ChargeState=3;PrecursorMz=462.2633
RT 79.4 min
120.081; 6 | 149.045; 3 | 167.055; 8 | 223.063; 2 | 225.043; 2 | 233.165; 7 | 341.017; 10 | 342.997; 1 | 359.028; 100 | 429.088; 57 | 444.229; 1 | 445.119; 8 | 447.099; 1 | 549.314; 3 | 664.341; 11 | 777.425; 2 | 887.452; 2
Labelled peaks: 120.081 -> Imm-F; 887.452 -> y7+; 444.229 -> y7++
ID: ITAVIPHFPYAR, 0.60
Neutral mass: 1383.768 Da

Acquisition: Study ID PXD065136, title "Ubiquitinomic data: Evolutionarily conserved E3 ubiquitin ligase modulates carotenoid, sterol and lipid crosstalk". The biological source of the sample is Phaffia rhodozyma. Sample conditions: strain: CBS 6938; genotype: wild type; material: cells; time: 12 h culture; extract: K-ε-GG ubiquitin remnant peptide enrichment. Protease used: trypsin. For these measurements the instrument was Q Exactive HF-X and fragmentation was done by HCD.